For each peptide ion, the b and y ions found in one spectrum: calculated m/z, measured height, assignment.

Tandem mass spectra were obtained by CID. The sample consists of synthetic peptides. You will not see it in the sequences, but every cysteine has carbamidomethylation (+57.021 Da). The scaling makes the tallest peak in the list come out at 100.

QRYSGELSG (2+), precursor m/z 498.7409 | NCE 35
[163.071,21] (y2),
[268.135,2] (b4++),
[276.155,13] (y3),
[285.167,3] (b2),
[361.167,2] (b6++),
[405.198,2] (y4),
[417.709,37] (b7++),
[434.712,3] (y8++),
[448.230,3] (b3),
[461.225,100] (b8++),
[462.219,30] (y5),
[535.262,3] (b4),
[549.251,1] (y6),
[592.284,2] (b5),
[712.315,6] (y7),
[721.326,25] (b6),
[834.410,56] (b7)

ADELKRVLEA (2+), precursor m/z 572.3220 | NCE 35
[187.071,15] (b2),
[219.098,5] (y2),
[294.179,1] (y5++),
[316.114,23] (b3),
[332.182,4] (y3),
[357.201,2] (b6++),
[358.227,6] (y6++),
[406.735,4] (b7++),
[414.769,41] (y7++),
[429.198,13] (b4),
[431.250,4] (y4),
[463.277,28] (b8++),
[479.290,100] (y8++),
[527.798,87] (b9++),
[536.803,87] (y9++),
[557.293,11] (b5),
[587.351,38] (y5),
[713.394,15] (b6),
[715.446,51] (y6),
[812.462,23] (b7),
[828.530,25] (y7),
[925.547,32] (b8),
[957.573,5] (y8)

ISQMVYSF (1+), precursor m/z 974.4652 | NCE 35
[329.182,10] (b3),
[460.222,11] (b4),
[515.250,3] (y4),
[559.291,70] (b5),
[646.291,9] (y5),
[722.354,100] (b6),
[774.349,19] (y6),
[809.386,54] (b7),
[861.381,3] (y7)